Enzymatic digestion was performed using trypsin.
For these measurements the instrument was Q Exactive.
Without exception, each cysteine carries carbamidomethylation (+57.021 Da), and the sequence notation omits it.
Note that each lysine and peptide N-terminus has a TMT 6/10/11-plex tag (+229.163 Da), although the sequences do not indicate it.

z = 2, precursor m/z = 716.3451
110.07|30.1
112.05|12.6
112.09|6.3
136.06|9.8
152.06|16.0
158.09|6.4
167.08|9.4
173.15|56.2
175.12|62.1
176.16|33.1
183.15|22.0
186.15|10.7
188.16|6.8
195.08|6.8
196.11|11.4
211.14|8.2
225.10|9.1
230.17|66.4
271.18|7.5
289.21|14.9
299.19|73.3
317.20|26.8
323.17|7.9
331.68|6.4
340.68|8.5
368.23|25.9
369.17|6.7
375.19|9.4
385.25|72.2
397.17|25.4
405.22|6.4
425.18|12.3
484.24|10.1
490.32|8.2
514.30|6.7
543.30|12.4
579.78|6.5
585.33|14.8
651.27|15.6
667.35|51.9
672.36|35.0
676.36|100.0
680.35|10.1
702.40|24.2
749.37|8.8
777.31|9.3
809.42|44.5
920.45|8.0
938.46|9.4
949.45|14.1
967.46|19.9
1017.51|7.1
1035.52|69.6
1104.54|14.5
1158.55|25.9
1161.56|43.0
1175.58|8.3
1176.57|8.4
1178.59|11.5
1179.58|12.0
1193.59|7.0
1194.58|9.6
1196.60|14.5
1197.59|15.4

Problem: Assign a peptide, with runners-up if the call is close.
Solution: S(+79.97)PEHSAEPIR, high

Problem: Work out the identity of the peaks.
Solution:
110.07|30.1 Imm-H
112.05|12.6 unassigned
112.09|6.3 Imm-R-NH3
136.06|9.8 unassigned
152.06|16.0 unassigned
158.09|6.4 y1-NH3
167.08|9.4 unassigned
173.15|56.2 unassigned
175.12|62.1 y1
176.16|33.1 unassigned
183.15|22.0 unassigned
186.15|10.7 unassigned
188.16|6.8 unassigned
195.08|6.8 unassigned
196.11|11.4 unassigned
211.14|8.2 unassigned
225.10|9.1 unassigned
230.17|66.4 whole tag
271.18|7.5 y2-NH3
289.21|14.9 unassigned
299.19|73.3 unassigned
317.20|26.8 unassigned
323.17|7.9 unassigned
331.68|6.4 unassigned
340.68|8.5 unassigned
368.23|25.9 y3-NH3
369.17|6.7 a1
375.19|9.4 b5-H3PO4++
385.25|72.2 y3
397.17|25.4 b1
405.22|6.4 y7++
425.18|12.3 EHSA internal
484.24|10.1 unassigned
490.32|8.2 unassigned
514.30|6.7 y4
543.30|12.4 unassigned
579.78|6.5 unassigned
585.33|14.8 y5
651.27|15.6 PEHSAE internal
667.35|51.9 precursor-H3PO4++
672.36|35.0 y6
676.36|100.0 unassigned
680.35|10.1 unassigned
702.40|24.2 unassigned
749.37|8.8 b5-H3PO4
777.31|9.3 unassigned
809.42|44.5 y7
920.45|8.0 y8-H2O
938.46|9.4 y8
949.45|14.1 b7-H3PO4
967.46|19.9 unassigned
1017.51|7.1 y9-H2O
1035.52|69.6 y9
1104.54|14.5 unassigned
1158.55|25.9 unassigned
1161.56|43.0 unassigned
1175.58|8.3 unassigned
1176.57|8.4 unassigned
1178.59|11.5 unassigned
1179.58|12.0 unassigned
1193.59|7.0 unassigned
1194.58|9.6 unassigned
1196.60|14.5 unassigned
1197.59|15.4 unassigned

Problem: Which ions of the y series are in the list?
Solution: y1, y3, y4, y5, y6, y7, y8 and y9.